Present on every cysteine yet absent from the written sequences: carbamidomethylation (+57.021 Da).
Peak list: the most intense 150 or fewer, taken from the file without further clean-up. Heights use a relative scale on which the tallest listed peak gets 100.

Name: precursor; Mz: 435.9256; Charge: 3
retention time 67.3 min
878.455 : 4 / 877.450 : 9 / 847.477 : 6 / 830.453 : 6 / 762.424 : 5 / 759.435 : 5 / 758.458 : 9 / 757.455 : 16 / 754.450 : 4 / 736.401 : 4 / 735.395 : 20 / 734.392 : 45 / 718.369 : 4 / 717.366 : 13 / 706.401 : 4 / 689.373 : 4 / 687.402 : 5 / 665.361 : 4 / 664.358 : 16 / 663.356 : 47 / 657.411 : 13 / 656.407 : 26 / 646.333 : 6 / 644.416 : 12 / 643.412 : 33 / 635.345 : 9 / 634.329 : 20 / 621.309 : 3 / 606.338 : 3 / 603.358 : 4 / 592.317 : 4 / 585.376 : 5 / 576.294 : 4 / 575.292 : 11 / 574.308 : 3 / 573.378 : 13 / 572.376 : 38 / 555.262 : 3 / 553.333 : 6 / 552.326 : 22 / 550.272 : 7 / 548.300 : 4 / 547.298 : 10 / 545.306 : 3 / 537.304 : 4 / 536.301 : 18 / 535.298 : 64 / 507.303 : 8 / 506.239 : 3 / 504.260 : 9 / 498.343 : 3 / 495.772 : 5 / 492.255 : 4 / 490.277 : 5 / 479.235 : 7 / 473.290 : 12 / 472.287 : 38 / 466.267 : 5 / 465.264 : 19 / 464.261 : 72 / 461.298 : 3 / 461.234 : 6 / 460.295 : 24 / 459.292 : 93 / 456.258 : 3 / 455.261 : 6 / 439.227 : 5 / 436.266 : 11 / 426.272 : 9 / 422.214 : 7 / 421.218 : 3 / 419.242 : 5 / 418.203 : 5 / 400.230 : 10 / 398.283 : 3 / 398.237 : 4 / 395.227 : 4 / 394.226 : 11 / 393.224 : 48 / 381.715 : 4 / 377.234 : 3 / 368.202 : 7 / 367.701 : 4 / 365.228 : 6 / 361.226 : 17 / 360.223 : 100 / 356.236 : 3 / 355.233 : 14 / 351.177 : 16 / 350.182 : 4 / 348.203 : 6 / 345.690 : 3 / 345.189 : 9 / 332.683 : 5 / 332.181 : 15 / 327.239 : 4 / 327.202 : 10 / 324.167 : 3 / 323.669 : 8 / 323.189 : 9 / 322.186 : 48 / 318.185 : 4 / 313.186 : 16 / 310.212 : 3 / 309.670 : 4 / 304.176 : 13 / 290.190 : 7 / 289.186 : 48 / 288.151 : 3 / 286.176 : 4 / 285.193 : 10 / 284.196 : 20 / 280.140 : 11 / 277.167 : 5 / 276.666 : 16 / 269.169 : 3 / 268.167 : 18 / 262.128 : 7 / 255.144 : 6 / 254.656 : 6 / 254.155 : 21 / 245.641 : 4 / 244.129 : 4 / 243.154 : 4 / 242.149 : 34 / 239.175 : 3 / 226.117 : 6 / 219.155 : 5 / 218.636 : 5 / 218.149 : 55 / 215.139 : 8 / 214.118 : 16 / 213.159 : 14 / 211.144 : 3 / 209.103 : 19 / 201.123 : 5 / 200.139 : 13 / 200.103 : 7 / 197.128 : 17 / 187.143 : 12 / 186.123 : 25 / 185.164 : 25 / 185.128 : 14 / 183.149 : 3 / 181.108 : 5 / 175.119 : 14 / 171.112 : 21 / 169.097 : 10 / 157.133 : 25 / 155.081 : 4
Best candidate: AIHAAAQALVAAAK
Estimated probability: 0.99
Elemental formula: C58H100N18O16; Theoretical neutral mass: 1304.7565 Da; Matched intensity: 66%; Protein: Helix-hairpin-helix DNA-binding motif class 1 domain-containing protein (SPO2326, Q5LR06); Protein positions: 50-63; Precursor neutral mass: 1304.755 Da; Order taken from the database: A1-I2, A13-K14
Assignments: 157.133: a2 | 171.112: int(VA) | 181.108: int(HA-CO) | 185.128: b2 | 185.164: int(LV-CO) | 200.103: int(AQ) | 200.139: y2-H2O | 201.123: y2-NH3 | 209.103: int(HA) | 213.159: int(LV) | 214.118: int(AAA) | 218.149: y2 | 219.155: y2 isotope | 242.149: int(VAA) | 243.154: int(VAA) isotope | 280.140: int(HAA) | 284.196: int(ALV) | 289.186: y3 | 290.190: y3 isotope | 304.176: b3-H2O | 313.186: int(QAL) | 322.186: b3 | 323.189: b3 isotope | 323.669: b7-NH3^2+ | 332.181: b7^2+ | 332.683: b7^2+ isotope | 351.177: int(HAAA) | 355.233: int(ALVA) | 356.236: int(ALVA) isotope | 360.223: y4 | 361.226: y4 isotope | 365.228: a4 | 367.701: b8^2+ | 393.224: b4 | 394.226: b4 isotope | 395.227: b4 2nd isotope | 436.266: a5 | 459.292: y5 | 460.295: y5 isotope | 461.298: y5 2nd isotope | 464.261: b5 | 465.264: b5 isotope | 466.267: b5 2nd isotope | 507.303: a6 | 535.298: b6 | 536.301: b6 isotope | 537.304: b6 2nd isotope | 572.376: y6 | 573.378: y6 isotope | 643.412: y7 | 644.416: y7 isotope | 646.333: b7-NH3 | 663.356: b7 | 664.358: b7 isotope | 665.361: b7 2nd isotope | 706.401: a8 | 717.366: b8-NH3 | 718.369: b8-NH3 isotope | 734.392: b8 | 735.395: b8 isotope | 736.401: b8 2nd isotope | 754.450: y8-NH3 | 830.453: b9-NH3 | 847.477: b9

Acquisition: Species listed for the study: Alteromonas macleodii and Ruegeria pomeroyi DSS-3. Conditions of this sample: strain: DSS-3; material: cells; medium: acetate. The sample was digested using trypsin. MS used: Orbitrap Fusion.